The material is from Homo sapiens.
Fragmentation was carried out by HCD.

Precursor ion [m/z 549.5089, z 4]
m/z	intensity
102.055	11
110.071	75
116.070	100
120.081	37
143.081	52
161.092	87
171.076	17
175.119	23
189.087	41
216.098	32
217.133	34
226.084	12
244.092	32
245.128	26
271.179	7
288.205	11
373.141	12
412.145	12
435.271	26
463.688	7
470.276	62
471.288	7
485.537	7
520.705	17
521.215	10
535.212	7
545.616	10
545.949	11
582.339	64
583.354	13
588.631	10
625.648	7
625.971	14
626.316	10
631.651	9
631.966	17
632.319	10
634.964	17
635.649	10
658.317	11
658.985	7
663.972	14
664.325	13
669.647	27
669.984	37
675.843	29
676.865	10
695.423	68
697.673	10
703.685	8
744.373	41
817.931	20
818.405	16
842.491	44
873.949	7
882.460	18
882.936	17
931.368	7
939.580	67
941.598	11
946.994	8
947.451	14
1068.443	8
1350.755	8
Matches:
  STNEEFHC(cam)NHPFLFFIR - 99%
Modified residues: carbamidomethylation on C8
Chemical formula: C101H139N27O27S
Bond coverage: 10 of 16
Protein match: Serpin B3 (SERPINB3, P29508)
Peaks accounted for: [(102.055, "Imm-E"), (110.071, "Imm-H"), (120.081, "Imm-F"), (161.092, "a2"), (171.076, "b2-H2O"), (175.119, "y1"), (189.087, "b2"), (216.098, "int(TN)"), (217.133, "int(PF-CO)"), (226.084, "int(NE-H2O)"), (244.092, "int(NE)"), (245.128, "int(PF)"), (271.179, "y2-NH3"), (288.205, "y2"), (435.271, "y3"), (470.276, "y7(2+)"), (582.339, "y4"), (669.647, "y15(3+)"), (669.984, "y15(3+) M+1"), (675.843, "y10(2+)"), (695.423, "y5"), (744.373, "y11(2+)"), (842.491, "y6")]